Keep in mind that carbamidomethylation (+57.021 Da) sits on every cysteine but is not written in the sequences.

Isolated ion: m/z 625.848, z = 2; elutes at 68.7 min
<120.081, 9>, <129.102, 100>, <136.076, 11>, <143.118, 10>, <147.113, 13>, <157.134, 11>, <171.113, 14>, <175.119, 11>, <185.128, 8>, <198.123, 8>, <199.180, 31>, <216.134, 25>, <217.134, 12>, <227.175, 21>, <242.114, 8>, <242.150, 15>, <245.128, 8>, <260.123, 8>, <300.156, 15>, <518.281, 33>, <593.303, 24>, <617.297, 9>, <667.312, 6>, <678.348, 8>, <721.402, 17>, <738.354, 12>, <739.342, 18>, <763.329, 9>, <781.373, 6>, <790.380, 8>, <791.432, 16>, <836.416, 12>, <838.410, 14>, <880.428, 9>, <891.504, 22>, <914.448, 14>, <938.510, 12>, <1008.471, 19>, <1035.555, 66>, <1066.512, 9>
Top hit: SKPFLDSMVVK
ID confidence: high
Modifications: none; Elemental formula: C57H95N13O16S; Bond coverage: 5 of 10; Residues the ladder does not order: S1-K2, D6-V10
Assigned peaks: 120.08 is imm(F); 129.10 is y1-H2O; 147.11 is y1; 198.12 is b2-H2O; 216.13 is b2; 518.28 is y9++; 678.35 is y6; 791.43 is y7; 938.51 is y8; 1035.56 is y9

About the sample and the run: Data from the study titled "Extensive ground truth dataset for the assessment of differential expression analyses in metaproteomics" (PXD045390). FASP (pure cultures, matrix 1) or S-Trap (matrices 2, 3) lysis and tryptic digestion, C18 desalting; peptides mixed at defined ratios; 1 µg on 75 cm C18 nanoLC, 140 min gradient, Orbitrap Exploris 480 DDA top15. The proteins were cleaved with trypsin. The peptide ions were fragmented by HCD; the mass spectrometer was Orbitrap Exploris 480.